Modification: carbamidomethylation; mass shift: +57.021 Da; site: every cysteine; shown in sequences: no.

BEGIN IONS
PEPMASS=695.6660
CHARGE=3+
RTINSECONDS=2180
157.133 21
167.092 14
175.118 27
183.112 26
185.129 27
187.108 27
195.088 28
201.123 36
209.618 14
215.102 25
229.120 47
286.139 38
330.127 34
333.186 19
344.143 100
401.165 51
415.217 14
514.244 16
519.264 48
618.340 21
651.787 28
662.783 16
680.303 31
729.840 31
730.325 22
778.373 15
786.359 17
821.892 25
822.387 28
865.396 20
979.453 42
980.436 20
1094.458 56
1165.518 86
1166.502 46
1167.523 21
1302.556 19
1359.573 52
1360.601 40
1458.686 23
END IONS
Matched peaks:
y1 +R	175.118
y3 +AS	333.186
y4 +W	519.264
y5 +V	618.340
y6 +C	778.373
y7 +S	865.396
y8 +N	979.453
y9 +D	1094.458
y10 +A	1165.518
y11 +H	1302.556
y11(2+)	651.787
y12 +G	1359.573
y12(2+)	680.303
y13(2+) +V	729.840
y14(2+) +I	786.359
y15(2+) +A	821.892
b2 +ID	229.120
b3 +D	344.143
b5 +VA	514.244
a2	201.123
internal AI-CO	157.133
internal GH-CO	167.092
internal AI	185.129
internal DV-CO	187.108
internal GH	195.088
internal DV	215.102
internal DVA	286.139
internal DDV	330.127
internal DDVA	401.165
y15(2+) iso1	822.387
Call: IDDVAIVGHADNSCVWASR
Conf.: 0.99
PTMs: only the fixed ones; Mass error: +0.8 ppm; Matched intensity: 81%; Order taken from the database: I1-D2, A17-S18

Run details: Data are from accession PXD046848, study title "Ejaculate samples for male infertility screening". Organism: Homo sapiens. Proteolysis: trypsin. Instrument used: Q Exactive HF.